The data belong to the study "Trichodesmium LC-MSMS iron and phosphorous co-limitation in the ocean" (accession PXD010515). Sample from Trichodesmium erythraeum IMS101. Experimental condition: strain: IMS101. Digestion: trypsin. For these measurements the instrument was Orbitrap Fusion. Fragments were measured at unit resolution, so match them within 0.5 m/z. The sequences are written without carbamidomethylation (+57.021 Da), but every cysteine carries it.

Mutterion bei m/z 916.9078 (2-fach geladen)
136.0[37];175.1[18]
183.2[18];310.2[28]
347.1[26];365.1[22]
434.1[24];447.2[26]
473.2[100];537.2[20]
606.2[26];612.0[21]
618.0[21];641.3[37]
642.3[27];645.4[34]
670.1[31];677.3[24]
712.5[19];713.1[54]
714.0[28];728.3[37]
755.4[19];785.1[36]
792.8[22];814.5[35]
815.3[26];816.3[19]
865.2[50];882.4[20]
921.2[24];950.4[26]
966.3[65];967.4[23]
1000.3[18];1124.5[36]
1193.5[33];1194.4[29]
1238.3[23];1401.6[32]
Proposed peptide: NSYFQNISSDASTQDR [0.99]
Modified residues: none
Formula: C75H113N23O31
Calculated mass: 1831.7973 Da
Error: +2.1 ppm
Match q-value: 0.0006
Protein's organism: Trichodesmium erythraeum
Precursor neutral mass: 1831.801 Da
Residues whose order the peaks leave open: N1-Y3, F4-Q5, N6-I7, S8-D10, S12-D15
Assigned peaks:
m/z 175.1: y1
m/z 606.2: y5
m/z 677.3: y6
m/z 966.3: y9
m/z 1193.5: y11
m/z 365.1: b3
m/z 347.1: b3-H2O
m/z 136.0: imm(Y)
m/z 967.4: y9 isotope
m/z 1194.4: y11 isotope